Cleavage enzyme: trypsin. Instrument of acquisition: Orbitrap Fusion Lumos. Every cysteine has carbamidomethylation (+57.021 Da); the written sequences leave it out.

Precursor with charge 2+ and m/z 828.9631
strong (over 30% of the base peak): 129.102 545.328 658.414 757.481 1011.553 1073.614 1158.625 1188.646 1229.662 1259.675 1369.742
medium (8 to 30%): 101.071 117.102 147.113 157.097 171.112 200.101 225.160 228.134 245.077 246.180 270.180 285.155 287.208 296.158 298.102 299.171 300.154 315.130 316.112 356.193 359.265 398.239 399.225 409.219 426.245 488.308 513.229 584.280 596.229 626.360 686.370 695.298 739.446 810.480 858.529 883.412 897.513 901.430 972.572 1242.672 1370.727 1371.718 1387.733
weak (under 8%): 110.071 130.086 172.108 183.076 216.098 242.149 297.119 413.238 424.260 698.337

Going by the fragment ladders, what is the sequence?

The precursor's neutral mass is 1655.912 Da, given m/z 828.9631 and charge 2+.

Beginning at water plus a proton (19.018), read the y ions from the C-terminus:
y1 147.113: +128.095 = K
y2 246.180: +99.067 = V
y3 359.265: +113.085 = L/I
y4 488.308: +129.043 = E
y5 545.328: +57.020 = G
y6 658.414: +113.086 = L/I
y7 757.481: +99.067 = V
y8 858.529: +101.048 = T
y9 972.572: +114.043 = N
y10 1073.614: +101.042 = T
y11 1188.646: +115.032 = D
y12 1259.675: +71.029 = A
y13 1387.733: +128.058 = Q
MH+ exceeds the last y ion by 269.19, corresponding to a gap, perhaps L/I + R

b series read N-terminus first; origin at a proton (1.007):
b2 171.112: +170.105 = a gap, perhaps A + V, or G + L/I
b3 270.180: +99.068 = V
b4 398.239: +128.059 = Q

Partial sequence: {170.105}VQADTNTVLGELVK. Each L may be isoleucine.

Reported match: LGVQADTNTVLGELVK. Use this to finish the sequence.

170.105: LG, 170.106 by calculation
Its calculated mass is 1655.909 Da, and the precursor gives 1655.912.

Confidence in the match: 0.99
Fragment matches:
147.113: y1
246.180: y2
359.265: y3
488.308: y4
545.328: y5
658.414: y6
757.481: y7
858.529: y8
972.572: y9
1073.614: y10
1188.646: y11
1259.675: y12
1387.733: y13
171.112: b2
270.180: b3
398.239: b4
129.102: y1-H2O
130.086: y1-NH3
1369.742: y13-H2O
883.412: b9-NH3
157.097: int. GV
172.108: int. QA-CO
200.101: int. QA
216.098: int. TN
228.134: int. VQ
285.155: int. GVQ
299.171: int. VQA
300.154: int. LGE
315.130: int. QAD
356.193: int. GVQA
399.225: int. VLGE
413.238: int. LGEL
101.071: imm Q